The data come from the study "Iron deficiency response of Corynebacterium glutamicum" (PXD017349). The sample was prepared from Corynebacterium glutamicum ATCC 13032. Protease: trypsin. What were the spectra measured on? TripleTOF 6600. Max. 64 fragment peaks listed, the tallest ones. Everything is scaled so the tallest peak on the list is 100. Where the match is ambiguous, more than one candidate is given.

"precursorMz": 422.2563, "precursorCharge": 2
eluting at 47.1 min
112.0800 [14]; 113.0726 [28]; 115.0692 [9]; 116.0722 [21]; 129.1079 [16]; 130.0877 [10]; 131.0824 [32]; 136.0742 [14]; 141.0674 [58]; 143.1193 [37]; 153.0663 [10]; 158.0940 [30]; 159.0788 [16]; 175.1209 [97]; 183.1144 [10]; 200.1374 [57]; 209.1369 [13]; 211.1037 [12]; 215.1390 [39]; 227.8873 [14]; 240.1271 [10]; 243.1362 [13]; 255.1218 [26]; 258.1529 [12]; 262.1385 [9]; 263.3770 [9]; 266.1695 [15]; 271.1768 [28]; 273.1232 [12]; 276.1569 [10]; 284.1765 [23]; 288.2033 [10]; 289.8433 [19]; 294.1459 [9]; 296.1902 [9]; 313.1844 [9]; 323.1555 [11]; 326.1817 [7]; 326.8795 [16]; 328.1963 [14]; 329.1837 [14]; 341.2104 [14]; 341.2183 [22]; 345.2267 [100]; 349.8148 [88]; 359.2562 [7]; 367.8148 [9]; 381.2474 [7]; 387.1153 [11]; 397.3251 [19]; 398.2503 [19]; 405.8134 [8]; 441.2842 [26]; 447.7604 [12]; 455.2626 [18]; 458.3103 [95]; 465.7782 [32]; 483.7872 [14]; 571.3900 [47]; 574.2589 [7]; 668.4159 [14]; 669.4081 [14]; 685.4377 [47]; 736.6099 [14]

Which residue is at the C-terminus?
R = arginine.

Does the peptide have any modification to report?
Modifications to report: none.

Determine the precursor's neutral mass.
The m/z less the proton mass (1.00728), all multiplied by 2, is 842.498 Da.

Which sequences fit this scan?
GTNLLGIR
Conf.: 99%
Runners-up: -

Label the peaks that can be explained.
- 345.2267: y3
- 175.1209: y1
- 458.3103: y4
- 141.0674: b2-H2O
- 571.3900: y5
- 685.4377: y6
- 131.0824: a2
- 158.0940: y1-NH3
- 271.1768: y2-NH3
- 441.2842: y4-NH3
- 341.2183: internal NLL
- 159.0788: b2
- 329.1837: internal TNL
- 328.1963: y3-NH3
- 668.4159: y6-NH3
- 669.4081: b7
- 273.1232: b3
- 288.2033: y2

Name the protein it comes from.
Aconitate hydratase A (acn, Q8NQ98), residues 826 to 833.

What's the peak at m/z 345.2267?
The ion y3 accounts for m/z 345.2267: the last 3 residues (GIR), charge 1+.

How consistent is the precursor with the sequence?
The calculated m/z equals 422.2560; accordingly, the error equals +0.8 ppm.

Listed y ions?
y1, y2, y3, y4, y5 and y6.